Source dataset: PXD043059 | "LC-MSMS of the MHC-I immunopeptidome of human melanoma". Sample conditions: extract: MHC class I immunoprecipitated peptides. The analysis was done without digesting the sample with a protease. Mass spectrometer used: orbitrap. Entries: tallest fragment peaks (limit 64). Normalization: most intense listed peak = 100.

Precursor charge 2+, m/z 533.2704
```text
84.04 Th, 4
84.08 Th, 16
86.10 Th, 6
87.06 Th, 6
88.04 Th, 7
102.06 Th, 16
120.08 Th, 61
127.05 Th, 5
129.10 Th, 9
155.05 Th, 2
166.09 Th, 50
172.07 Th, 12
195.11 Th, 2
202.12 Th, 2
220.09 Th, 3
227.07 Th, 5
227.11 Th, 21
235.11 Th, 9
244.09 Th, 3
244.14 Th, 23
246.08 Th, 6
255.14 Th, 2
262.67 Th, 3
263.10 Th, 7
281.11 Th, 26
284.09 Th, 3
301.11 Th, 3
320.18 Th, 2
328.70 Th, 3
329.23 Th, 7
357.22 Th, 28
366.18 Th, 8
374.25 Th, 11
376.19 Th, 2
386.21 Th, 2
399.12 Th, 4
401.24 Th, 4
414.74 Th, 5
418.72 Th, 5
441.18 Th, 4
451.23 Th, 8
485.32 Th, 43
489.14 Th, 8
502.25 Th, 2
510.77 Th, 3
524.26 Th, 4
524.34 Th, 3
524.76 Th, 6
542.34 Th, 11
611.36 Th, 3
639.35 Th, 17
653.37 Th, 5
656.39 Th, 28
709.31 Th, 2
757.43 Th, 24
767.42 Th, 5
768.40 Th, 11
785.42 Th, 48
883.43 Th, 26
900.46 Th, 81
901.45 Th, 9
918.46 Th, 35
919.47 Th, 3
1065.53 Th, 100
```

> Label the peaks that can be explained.
166.09 (y1 +F), 281.11 (y2 +D), 709.31 (y6), 244.14 (b2 +SR), 357.22 (b3 +I), 485.32 (b4 +K), 542.34 (b5 +G), 656.39 (b6 +N), 328.70 (b6^2), 785.42 (b7 +E), 900.46 (b8 +D), 263.10 (y2-H2O), 227.11 (b2-NH3), 262.67 (b5-H2O^2), 639.35 (b6-NH3), 320.18 (b6-NH3^2), 767.42 (b7-H2O), 768.40 (b7-NH3), 883.43 (b8-NH3), 329.23 (a3), 524.26 (parent-H2O^2), 524.76 (parent-NH3^2), 1065.53 (parent), 172.07 (int. GN), 244.09 (int. NE), 301.11 (int. GNE), 84.04 (imm. E-H2O), 84.08 (imm. K-NH3), 86.10 (imm. L/I), 87.06 (imm. N), 88.04 (imm. D), 102.06 (imm. E), 120.08 (imm. F)

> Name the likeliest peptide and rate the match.
SRIKGNEDF [99%]

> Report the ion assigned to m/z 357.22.
For m/z 357.22, the assignment is b3: the first 3 residues (SRI), charge 1+.